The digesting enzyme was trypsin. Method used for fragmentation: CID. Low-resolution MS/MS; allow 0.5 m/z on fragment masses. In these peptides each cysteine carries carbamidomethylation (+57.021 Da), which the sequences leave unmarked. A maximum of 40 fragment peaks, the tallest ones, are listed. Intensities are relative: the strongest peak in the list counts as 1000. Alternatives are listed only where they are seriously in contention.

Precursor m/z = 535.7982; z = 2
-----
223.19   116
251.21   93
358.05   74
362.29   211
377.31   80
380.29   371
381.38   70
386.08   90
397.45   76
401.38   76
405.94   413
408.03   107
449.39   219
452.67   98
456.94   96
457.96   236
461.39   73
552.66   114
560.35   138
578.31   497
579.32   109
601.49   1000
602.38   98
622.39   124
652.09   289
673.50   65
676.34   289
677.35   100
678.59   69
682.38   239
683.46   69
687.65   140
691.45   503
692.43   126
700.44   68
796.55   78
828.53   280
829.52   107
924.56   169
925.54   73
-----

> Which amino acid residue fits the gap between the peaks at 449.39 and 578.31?
The observed gap, 128.92, agrees with the residue mass of glutamate (E), 129.04.

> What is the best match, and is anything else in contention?
LEHIESSKK [0.90]

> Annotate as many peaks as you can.
362.29 (y3 or b3-H2O), 380.29 (b3), 381.38 (b3 isotope), 405.94 (y7-H2O 2+), 449.39 (y4), 560.35 (y5-H2O), 578.31 (y5), 579.32 (y5 isotope), 622.39 (b5), 673.50 (y6-H2O), 691.45 (y6), 692.43 (y6 isotope), 796.55 (b7), 828.53 (y7), 829.52 (y7 isotope), 924.56 (b8), 925.54 (b8 isotope)

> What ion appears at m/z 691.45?
m/z 691.45: y6, the last 6 residues (IESSKK), charge 1+.

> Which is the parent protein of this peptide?
LysR family transcriptional regulator (B9G79_16200, A0A1Z3NBZ8, Bdellovibrio bacteriovorus), residues 166 to 174.

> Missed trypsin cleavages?
It contains 1, located after K8.